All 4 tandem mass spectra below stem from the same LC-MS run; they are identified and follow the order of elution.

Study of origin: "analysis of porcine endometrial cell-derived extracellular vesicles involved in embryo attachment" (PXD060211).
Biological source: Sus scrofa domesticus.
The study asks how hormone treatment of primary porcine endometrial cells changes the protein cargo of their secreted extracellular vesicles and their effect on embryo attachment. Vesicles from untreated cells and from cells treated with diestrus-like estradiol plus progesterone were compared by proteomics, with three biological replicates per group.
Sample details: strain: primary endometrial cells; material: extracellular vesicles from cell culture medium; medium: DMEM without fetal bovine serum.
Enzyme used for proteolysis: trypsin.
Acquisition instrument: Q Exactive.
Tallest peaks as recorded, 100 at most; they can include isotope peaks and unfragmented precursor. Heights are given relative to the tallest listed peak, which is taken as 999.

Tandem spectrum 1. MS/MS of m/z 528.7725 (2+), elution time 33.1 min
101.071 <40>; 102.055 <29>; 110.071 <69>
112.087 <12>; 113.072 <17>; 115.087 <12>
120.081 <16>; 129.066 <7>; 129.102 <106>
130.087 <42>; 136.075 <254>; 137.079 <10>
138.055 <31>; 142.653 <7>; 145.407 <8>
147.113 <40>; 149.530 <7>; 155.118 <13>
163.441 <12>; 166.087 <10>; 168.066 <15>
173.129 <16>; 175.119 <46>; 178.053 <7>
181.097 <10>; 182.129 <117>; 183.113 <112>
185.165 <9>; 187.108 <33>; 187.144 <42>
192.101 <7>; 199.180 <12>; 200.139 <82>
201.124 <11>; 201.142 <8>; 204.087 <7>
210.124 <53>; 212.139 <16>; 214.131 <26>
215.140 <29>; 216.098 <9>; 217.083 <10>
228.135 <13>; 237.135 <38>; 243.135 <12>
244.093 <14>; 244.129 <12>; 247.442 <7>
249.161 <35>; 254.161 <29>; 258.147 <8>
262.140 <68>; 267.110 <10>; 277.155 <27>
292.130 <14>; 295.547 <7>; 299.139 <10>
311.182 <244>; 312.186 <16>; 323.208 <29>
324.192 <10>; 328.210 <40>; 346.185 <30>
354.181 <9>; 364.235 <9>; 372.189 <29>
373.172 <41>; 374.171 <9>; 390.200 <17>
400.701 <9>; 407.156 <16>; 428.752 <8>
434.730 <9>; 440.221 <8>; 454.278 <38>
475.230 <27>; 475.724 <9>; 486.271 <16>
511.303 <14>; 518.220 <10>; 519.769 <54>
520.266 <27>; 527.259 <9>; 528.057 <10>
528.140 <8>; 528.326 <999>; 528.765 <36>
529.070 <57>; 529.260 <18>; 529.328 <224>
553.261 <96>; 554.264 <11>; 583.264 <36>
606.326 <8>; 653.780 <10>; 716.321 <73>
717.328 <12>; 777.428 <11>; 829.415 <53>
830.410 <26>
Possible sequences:
1. QVLYYQDK | confident, 99%
Modifications: none | Chemical formula: C49H73N11O15 | Backbone bonds with an ion: 6 of 7 | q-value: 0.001
Labelled peaks: 147.11 (y1); 262.14 (y2); 390.20 (y3); 553.26 (y4); 716.32 (y5); 829.42 (y6); 228.14 (b2); 129.10 (y1-H2O); 130.09 (y1-NH3); 244.13 (y2-H2O); 372.19 (y3-H2O); 373.17 (y3-NH3); 210.12 (b2-H2O); 323.21 (b3-H2O); 324.19 (b3-NH3); 486.27 (b4-H2O); 101.07 (a1); 200.14 (a2); 519.77 (parent-H2O++); 407.16 (internal YQD); 440.22 (internal LYY); 136.08 (immonium Y); 137.08 (immonium Y 13C); 201.14 (a2 13C); 520.27 (parent-H2O++ 13C); 554.26 (y4 13C); 717.33 (y5 13C)

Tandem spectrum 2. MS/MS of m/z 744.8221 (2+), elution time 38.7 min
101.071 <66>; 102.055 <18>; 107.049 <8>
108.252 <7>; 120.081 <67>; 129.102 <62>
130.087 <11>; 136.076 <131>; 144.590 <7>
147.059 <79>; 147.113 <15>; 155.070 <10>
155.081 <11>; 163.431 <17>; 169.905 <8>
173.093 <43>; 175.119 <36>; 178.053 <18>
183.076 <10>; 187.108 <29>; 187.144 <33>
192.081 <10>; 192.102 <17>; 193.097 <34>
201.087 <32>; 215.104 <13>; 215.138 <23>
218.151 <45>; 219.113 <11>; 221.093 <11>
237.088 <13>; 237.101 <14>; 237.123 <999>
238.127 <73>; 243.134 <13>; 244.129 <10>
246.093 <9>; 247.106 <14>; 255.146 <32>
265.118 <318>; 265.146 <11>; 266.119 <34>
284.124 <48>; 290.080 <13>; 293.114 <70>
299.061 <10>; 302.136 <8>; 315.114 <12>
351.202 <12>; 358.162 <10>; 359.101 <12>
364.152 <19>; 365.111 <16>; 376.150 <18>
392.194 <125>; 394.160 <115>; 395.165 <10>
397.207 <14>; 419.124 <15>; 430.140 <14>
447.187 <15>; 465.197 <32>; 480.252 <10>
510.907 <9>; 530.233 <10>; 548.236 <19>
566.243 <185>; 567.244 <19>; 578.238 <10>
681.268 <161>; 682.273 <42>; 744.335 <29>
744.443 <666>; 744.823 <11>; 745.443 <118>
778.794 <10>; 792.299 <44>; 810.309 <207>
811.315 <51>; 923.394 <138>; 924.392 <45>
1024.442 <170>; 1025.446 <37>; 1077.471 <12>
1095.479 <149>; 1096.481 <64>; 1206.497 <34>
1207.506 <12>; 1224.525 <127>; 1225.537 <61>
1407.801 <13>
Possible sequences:
1. TYEATLEDC[+71.0371]C[+71.0371]AK | probable, 90%
Labelled peaks: 147.11 (y1); 218.15 (y2); 392.19 (y3); 681.27 (y5); 810.31 (y6); 1024.44 (y8); 1095.48 (y9); 548.24 (y9++); 1224.53 (y10); 265.12 (b2); 394.16 (b3); 465.20 (b4); 566.24 (b5); 923.39 (b8); 129.10 (y1-H2O); 130.09 (y1-NH3); 792.30 (y6-H2O); 1077.47 (y9-H2O); 1206.50 (y10-H2O); 247.11 (b2-H2O); 376.15 (b3-H2O); 447.19 (b4-H2O); 237.12 (a2); 744.82 (parent++); 155.08 (internal AT-H2O); 173.09 (internal AT); 183.08 (internal EA-H2O); 187.14 (internal TL-CO); 201.09 (internal EA); 215.14 (internal TL); 243.13 (internal LE); 284.12 (internal EAT-H2O); 290.08 (internal DC[+71.0371]); 293.11 (internal YE); 302.14 (internal EAT); 358.16 (internal LED); 364.15 (internal YEA); 419.12 (internal EDC[+71.0371]); 102.06 (immonium E); 136.08 (immonium Y); 238.13 (a2 13C); 266.12 (b2 13C); 395.17 (b3 13C); 567.24 (b5 13C); 682.27 (y5 13C); 811.32 (y6 13C); 924.39 (b8 13C); 1025.45 (y8 13C); 1096.48 (y9 13C); 1207.51 (y10-H2O 13C); 1225.54 (y10 13C)

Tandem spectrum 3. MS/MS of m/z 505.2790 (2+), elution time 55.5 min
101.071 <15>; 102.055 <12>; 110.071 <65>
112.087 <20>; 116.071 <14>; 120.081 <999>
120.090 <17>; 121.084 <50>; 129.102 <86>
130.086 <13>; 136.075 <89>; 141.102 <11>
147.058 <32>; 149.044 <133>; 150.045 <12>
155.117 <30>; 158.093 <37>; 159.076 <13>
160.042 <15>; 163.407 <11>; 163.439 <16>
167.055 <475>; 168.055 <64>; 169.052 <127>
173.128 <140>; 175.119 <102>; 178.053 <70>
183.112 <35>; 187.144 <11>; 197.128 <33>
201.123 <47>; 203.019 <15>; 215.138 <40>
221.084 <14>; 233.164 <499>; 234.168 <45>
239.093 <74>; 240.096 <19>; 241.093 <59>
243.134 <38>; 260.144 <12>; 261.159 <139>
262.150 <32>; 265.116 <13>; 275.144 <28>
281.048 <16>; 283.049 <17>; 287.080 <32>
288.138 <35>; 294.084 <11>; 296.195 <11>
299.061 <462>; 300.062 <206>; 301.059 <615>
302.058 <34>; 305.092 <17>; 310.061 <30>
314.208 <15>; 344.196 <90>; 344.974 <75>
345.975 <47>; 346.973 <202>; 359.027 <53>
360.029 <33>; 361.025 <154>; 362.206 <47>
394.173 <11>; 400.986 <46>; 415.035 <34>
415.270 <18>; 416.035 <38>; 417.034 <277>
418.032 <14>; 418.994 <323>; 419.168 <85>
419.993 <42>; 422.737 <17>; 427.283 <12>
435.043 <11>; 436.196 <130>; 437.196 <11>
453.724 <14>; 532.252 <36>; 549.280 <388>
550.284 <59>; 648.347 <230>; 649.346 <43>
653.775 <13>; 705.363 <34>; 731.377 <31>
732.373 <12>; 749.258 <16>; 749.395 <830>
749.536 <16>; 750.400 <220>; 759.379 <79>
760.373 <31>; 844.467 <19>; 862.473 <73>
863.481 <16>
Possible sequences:
1. FLTVLC[+71.0371]SR | probable, 90%
Labelled peaks: 175.12 (y1); 262.15 (y2); 436.20 (y3); 549.28 (y4); 275.14 (y4++); 648.35 (y5); 749.40 (y6); 862.47 (y7); 261.16 (b2); 362.21 (b3); 158.09 (y1-NH3); 419.17 (y3-NH3); 532.25 (y4-NH3); 844.47 (y7-H2O); 422.74 (y7-H2O++); 344.20 (b3-H2O); 233.16 (a2); 173.13 (internal TV-CO); 183.11 (internal TV-H2O); 187.14 (internal LT-CO); 197.13 (internal LT-H2O); 201.12 (internal TV); 215.14 (internal LT); 260.14 (internal LC[+71.0371]-CO); 288.14 (internal LC[+71.0371]); 296.20 (internal LTV-H2O); 314.21 (internal LTV); 112.09 (immonium R-NH3); 120.08 (immonium F); 121.08 (immonium F 13C); 234.17 (a2 13C); 437.20 (y3 13C); 550.28 (y4 13C); 649.35 (y5 13C); 750.40 (y6 13C); 863.48 (y7 13C)

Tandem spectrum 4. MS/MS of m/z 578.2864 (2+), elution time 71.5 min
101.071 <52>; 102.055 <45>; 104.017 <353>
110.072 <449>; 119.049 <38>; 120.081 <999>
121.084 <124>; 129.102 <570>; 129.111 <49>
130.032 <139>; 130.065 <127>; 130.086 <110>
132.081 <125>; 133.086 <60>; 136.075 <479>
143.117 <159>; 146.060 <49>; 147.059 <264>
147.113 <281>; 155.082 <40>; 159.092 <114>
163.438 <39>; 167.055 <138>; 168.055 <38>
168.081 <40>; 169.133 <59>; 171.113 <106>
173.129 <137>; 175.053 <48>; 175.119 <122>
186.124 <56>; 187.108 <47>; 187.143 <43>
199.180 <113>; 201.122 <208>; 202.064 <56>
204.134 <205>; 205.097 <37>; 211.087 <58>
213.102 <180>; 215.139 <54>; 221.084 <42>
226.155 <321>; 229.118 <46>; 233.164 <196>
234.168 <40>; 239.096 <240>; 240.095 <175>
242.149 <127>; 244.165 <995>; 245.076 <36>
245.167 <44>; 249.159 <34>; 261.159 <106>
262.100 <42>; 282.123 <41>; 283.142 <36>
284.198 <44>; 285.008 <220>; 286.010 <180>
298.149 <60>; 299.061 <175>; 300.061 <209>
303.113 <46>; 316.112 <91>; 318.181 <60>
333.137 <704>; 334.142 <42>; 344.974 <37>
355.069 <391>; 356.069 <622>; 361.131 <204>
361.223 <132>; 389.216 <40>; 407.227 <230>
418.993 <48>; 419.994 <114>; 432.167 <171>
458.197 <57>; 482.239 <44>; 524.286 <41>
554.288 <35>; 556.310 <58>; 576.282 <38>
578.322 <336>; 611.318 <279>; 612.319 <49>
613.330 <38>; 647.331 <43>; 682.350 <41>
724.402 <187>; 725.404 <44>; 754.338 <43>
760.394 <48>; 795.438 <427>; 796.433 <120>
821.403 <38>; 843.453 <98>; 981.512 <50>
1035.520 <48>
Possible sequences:
1. C[+71.0371]WALGFYPK | probable, 90%
Labelled peaks: 147.11 (y1); 244.17 (y2); 407.23 (y3); 554.29 (y4); 611.32 (y5); 724.40 (y6); 795.44 (y7); 981.51 (y8); 361.13 (b2); 432.17 (b3); 129.10 (y1-H2O); 130.09 (y1-NH3); 226.16 (y2-H2O); 389.22 (y3-H2O); 147.06 (a1); 333.14 (a2); 242.15 (internal ALG); 318.18 (internal LGF); 120.08 (immonium F); 136.08 (immonium Y); 159.09 (immonium W); 121.08 (immonium F 13C); 245.17 (y2 13C); 334.14 (a2 13C); 612.32 (y5 13C); 725.40 (y6 13C)